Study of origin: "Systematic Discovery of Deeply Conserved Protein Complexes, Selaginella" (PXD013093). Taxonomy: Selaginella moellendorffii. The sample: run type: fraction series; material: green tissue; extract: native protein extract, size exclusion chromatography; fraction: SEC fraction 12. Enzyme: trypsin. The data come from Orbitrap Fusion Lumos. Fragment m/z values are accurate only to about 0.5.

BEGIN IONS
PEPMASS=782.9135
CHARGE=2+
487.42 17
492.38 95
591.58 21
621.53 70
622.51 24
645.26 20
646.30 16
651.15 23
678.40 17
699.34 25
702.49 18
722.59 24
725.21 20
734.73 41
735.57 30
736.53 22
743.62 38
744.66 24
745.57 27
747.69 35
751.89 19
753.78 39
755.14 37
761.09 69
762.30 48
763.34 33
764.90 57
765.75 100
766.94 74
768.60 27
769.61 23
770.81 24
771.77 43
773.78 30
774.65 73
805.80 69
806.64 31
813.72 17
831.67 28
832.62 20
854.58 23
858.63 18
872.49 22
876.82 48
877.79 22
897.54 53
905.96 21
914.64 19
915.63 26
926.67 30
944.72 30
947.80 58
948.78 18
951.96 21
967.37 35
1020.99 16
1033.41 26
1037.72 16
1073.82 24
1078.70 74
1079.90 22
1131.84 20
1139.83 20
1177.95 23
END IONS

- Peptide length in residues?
  It has 16 residues.

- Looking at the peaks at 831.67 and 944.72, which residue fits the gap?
  The step is 113.05; leucine or isoleucine (L/I) has residue mass 113.08 and matches it.

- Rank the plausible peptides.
  GAATSVMAAALEGFLR
How sure: 0.99
Lower-ranked matches: none in contention

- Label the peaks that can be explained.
  487.42: b6; 492.38: y4; 621.53: y5; 622.51: y5 isotope; 734.73: y6; 805.80: y7; 806.64: y7 isotope; 831.67: b10; 876.82: y8; 877.79: y8 isotope; 926.67: b11-H2O; 944.72: b11; 947.80: y9; 948.78: y9 isotope; 1073.82: b12; 1078.70: y10; 1177.95: y11

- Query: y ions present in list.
  y4, y5, y6, y7, y8, y9, y10 and y11.

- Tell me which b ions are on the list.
  b6, b10, b11 and b12.

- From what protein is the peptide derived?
  Uncharacterized protein (SELMODRAFT_408321, D8R7X4), residues 88 to 103.